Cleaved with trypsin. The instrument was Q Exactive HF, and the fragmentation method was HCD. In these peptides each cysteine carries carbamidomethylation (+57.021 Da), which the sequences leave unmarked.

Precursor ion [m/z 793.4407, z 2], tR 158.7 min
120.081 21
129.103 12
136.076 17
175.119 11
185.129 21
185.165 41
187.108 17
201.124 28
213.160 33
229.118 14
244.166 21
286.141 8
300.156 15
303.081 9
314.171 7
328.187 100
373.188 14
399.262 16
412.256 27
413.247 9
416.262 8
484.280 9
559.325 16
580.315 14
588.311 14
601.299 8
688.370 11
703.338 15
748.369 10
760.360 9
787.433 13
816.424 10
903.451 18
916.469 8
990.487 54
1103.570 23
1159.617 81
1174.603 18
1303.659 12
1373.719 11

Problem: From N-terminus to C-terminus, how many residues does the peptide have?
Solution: Length: 14 residues.

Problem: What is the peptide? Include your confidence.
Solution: LVDVPFQVEFPAPK - 90%

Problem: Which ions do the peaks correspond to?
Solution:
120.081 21 immonium F
129.103 12 y1-18
136.076 17 unassigned
175.119 11 unassigned
185.129 21 unassigned
185.165 41 a2
187.108 17 unassigned
201.124 28 internal VE-28
213.160 33 b2
229.118 14 internal VE
244.166 21 y2
286.141 8 unassigned
300.156 15 unassigned
303.081 9 unassigned
314.171 7 internal VDV
328.187 100 b3
373.188 14 internal PFQ
399.262 16 unassigned
412.256 27 y4
413.247 9 unassigned
416.262 8 unassigned
484.280 9 unassigned
559.325 16 y5
580.315 14 y10^2+
588.311 14 unassigned
601.299 8 internal PFQVE
688.370 11 y6
703.338 15 unassigned
748.369 10 internal PFQVEF
760.360 9 unassigned
787.433 13 y7
816.424 10 unassigned
903.451 18 unassigned
916.469 8 unassigned
990.487 54 unassigned
1103.570 23 unassigned
1159.617 81 y10
1174.603 18 unassigned
1303.659 12 unassigned
1373.719 11 y12
Likely interfering peptide: LAVEALSSLDGDLAGR, 2+, precursor 793.92. Ions: 175.119 (y1); 185.129 (b2); 416.262 (y4); 484.280 (b5); 588.311 (y6); 703.338 (y7); 816.424 (y8); 903.451 (y9); 990.487 (y10); 1103.570 (y11); 1174.603 (y12); 1303.659 (y13)